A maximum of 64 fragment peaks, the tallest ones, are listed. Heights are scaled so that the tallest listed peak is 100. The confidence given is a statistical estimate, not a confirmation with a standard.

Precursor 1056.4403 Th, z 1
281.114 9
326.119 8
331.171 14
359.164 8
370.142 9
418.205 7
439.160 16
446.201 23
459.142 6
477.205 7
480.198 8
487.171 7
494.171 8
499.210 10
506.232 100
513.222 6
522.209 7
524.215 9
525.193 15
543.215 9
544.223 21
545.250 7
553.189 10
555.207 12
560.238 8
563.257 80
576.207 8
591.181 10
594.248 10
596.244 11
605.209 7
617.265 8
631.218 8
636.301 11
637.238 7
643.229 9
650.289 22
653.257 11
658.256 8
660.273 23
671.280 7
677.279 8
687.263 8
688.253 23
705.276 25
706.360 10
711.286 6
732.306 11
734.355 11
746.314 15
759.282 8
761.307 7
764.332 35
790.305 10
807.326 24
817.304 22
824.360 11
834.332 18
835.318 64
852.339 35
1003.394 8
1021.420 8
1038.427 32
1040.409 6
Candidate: YENSGPGFW - 99%
Formula: C50H61N11O15
Theoretical neutral mass: 1055.4349 Da
Precursor mass error: -1.7 ppm
Intensity explained: 50%
Cleavages seen: 6 of 8
Protein: Store-operated calcium entry-associated regulatory factor (SARAF, Q96BY9)
Location: 256-264
Taxon: Homo sapiens
Peaks accounted for:
m/z 506.232: y4+
m/z 563.257: y5+
m/z 835.318: b8-NH3+
m/z 852.339: b8+
m/z 764.332: y7+
m/z 1038.427: precursor-H2O+
m/z 705.276: b7+
m/z 688.253: b7-NH3+
m/z 650.289: y6+
m/z 834.332: b8-H2O+
m/z 746.314: y7-H2O+
m/z 824.360: a8+
m/z 687.263: b7-H2O+
m/z 677.279: a7+
m/z 631.218: b6-NH3+
m/z 359.164: int GPGF
m/z 494.171: b4+

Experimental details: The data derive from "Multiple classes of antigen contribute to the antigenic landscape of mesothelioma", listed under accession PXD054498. This one is from Homo sapiens. Sample conditions: material: pleural effusion cells; clinical group: epithelioid malignant pleural mesothelioma; extract: HLA class I peptides (W6/32 immunoprecipitation). Proteolytic digestion was not part of the sample preparation. Recorded on Bruker Daltonics timsTOF series.